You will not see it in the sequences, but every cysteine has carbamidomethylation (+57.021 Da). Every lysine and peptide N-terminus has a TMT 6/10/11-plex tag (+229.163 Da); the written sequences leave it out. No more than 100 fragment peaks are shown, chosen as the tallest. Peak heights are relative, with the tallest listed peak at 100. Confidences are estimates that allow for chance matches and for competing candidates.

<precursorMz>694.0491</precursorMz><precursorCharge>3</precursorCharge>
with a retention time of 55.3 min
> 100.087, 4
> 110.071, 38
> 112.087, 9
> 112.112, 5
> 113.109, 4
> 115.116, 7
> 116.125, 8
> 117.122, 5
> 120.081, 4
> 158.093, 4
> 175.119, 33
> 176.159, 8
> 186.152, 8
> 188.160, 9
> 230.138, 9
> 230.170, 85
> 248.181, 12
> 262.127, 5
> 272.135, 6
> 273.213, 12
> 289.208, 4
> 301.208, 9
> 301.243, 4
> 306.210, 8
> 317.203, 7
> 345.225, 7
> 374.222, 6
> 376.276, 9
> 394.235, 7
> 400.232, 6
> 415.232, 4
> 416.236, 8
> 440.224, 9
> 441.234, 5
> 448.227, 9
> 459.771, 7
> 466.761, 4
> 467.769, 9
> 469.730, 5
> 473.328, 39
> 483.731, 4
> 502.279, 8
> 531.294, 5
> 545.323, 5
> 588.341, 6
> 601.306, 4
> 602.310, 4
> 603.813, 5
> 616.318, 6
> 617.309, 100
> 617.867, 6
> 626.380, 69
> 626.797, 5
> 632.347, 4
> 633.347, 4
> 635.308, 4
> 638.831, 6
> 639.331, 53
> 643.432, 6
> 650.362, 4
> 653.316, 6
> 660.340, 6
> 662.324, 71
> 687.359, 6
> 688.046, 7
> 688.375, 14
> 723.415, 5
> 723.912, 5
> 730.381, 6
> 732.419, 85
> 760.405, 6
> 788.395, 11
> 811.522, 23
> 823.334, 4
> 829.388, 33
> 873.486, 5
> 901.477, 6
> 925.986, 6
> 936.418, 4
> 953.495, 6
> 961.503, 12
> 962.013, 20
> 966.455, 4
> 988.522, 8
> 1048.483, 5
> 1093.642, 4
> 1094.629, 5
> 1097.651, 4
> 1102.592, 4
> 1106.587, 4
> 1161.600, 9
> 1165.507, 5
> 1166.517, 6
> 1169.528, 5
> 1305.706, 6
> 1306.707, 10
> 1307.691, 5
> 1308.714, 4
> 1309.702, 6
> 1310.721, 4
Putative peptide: SGQDPDHFRPAGLPK, 99%
PTMs: only the fixed ones
Formula: C87[13C]8H148N24[15N]2O26
Calculated mass: 2079.1267 Da
Precursor error: -0.6 ppm
Protein match: Serum amyloid A-4 protein (SAA4, Q32L76)
Residues: 113-127
Protein's organism: Bos taurus
Neutral mass: 2079.125 Da
Order taken from the database: P5-D6, F8-R9, P10-A11, G12-L13
Assignments: {"110.071": "H immonium", "112.087": "R-17 immonium", "120.081": "F immonium", "230.170": "whole tag", "289.208": "a1", "317.203": "b1", "374.222": "b2", "376.276": "y1", "441.234": "int(HFR)", "473.328": "y2", "483.731": "b7^2", "502.279": "b3", "617.309": "b4", "617.867": "y9-17^2", "626.380": "y9^2", "626.797": "b9-17^2", "635.308": "b9^2", "643.432": "y4", "653.316": "int(PDHFR)", "688.046": "prec-18^3", "688.375": "prec-17^3", "723.415": "y11-18^2", "723.912": "y11-17^2", "732.419": "y11^2", "811.522": "y6", "829.388": "b6", "966.455": "b7"}

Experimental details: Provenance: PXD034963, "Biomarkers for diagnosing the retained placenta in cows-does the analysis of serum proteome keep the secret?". This one is from Bos taurus. The study asked whether the serum proteome of dairy cows reveals biomarkers of retained placenta. Serum collected 12-24 h after calving from 9 cows with retained placenta and 6 with physiologic puerperium was compared by TMT-labelled LC-MS/MS, with each run holding five samples plus a pooled internal standard. The sample: material: serum; time: 12-24 h after calving; mixed groups: retained placenta and physiologic puerperium samples plus pooled internal standard. Digestion protease: trypsin. Which instrument? Q Exactive.